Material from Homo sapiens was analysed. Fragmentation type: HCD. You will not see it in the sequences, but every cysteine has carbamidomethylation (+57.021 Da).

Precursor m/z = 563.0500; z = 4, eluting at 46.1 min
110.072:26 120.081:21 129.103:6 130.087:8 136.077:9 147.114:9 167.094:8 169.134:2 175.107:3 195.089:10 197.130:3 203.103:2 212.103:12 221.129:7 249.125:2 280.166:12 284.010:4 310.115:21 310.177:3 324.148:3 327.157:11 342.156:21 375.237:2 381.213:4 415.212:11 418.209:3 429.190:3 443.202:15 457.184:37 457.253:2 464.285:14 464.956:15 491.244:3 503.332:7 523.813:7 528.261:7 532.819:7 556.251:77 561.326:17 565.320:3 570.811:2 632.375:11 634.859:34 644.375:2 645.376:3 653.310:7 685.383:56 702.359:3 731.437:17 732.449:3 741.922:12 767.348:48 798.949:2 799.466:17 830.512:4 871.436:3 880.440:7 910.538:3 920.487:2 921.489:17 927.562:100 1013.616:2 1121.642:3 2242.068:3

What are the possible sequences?
1) DGHFVPNITFGHPVVESLRK (99%)

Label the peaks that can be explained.
927.56 y8
556.25 b5
685.38 y12(2+)
767.35 b7
457.18 b4
634.86 y11(2+)
110.07 immonium H
342.16 internal GHF
120.08 immonium F
310.12 b3
561.33 y10(2+)
731.44 y6
443.20 internal TFGH
464.29 y8(2+)
741.92 y13(2+)
212.10 internal PN
327.16 b6(2+)
632.38 y5
195.09 internal GH
147.11 y1
167.09 internal GH-CO
130.09 y1-NH3
528.26 a5
880.44 b8
653.31 b6
503.33 y4
523.81 y9-H2O(2+)
221.13 internal TF-CO
532.82 y9(2+)
129.10 y1-H2O
830.51 y7
910.54 y8-NH3
429.19 a4
197.13 internal VP
491.24 b9(2+)
1121.64 y10
565.32 y15(3+)
169.13 internal VP-CO
457.25 y12(3+)
249.13 internal TF
798.95 y14(2+)

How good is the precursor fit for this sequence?
Using the theoretical m/z of 563.0511, one obtains an error of -1.9 ppm.

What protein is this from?
Ribulose-phosphate 3-epimerase (RPE, Q96AT9), residues 40 to 59 (shared; other genes: 1).

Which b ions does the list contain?
b3, b4, b5, b6, b7, b8 and b9.

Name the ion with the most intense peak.
The ion y8 gives the peak at m/z 927.562; it corresponds to the last 8 residues (PVVESLRK), charge 1+.